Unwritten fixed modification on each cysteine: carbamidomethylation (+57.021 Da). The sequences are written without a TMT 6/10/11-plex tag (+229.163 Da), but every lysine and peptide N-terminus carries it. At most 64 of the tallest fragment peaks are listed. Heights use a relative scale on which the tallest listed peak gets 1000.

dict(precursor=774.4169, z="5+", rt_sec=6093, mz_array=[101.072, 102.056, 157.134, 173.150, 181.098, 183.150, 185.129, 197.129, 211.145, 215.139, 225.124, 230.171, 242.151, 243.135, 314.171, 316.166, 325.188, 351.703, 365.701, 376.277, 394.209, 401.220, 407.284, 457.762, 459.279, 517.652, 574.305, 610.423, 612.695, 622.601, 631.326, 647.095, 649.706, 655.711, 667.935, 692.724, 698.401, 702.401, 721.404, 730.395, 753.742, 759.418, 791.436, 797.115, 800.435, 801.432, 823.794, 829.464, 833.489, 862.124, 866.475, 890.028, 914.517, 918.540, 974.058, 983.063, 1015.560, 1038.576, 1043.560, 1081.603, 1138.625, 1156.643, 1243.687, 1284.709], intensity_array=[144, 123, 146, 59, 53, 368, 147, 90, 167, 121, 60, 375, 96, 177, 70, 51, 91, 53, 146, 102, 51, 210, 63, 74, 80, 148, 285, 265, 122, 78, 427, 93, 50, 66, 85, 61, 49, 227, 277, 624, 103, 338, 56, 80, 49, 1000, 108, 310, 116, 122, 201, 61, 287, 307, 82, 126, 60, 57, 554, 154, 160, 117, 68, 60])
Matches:
- TQDGVALEIQPLNS(ph)QEGLDSEDKEKK	99%
Theoretical neutral mass: 3867.0326 Da; Precursor mass error: +4.0 ppm; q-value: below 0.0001; Protein: Plasma membrane calcium-transporting ATPase 4 (Atp2b4, Q6Q477); Protein positions: 316-341; Taxon: Mus musculus; Precursor neutral mass: 3867.048 Da; Residues the ladder does not order: T1-Q2, P11-S14, S20-E21, K23-K25
Matched peaks: 801.43: b6; 730.40: b5; 1043.56: b8; 631.33: b4; 230.17: tag ion; 183.15: internal PL-28; 918.54: y10^2; 914.52: b7; 574.31: b3; 610.42: y4^2; 702.40: a5; 243.14: internal LE; 211.15: internal PL; 1138.63: b9-18; 1081.60: y13-98^2; 517.65: y7^3; 185.13: internal AL; 157.13: internal AL-28; 101.07: Q immonium; 983.06: y11^2; 102.06: E immonium; 612.70: y10^3; 862.12: y16^3; 215.14: internal LE-28; 1156.64: b9; 833.49: y8^2; 376.28: y1; 242.15: internal IQ; 325.19: internal PLN; 667.94: y5^2; 974.06: y11-18^2; 459.28: b2; 314.17: internal ALE; 1243.69: y16-98^2; 655.71: y11^3; 407.28: y4^3; 890.03: y9^2; 225.12: internal LE-18; 1284.71: b10; 1015.56: a8; 1038.58: y12-17^2; 698.40: y12^3

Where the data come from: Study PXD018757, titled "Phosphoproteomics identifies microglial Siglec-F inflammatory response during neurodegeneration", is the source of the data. Source species: Mus musculus. Recorded for this sample: method: TMT labelled, phosphopeptide enrichment, LC-MS/MS. Protein cleavage by trypsin. The experiment used HCD for fragmentation.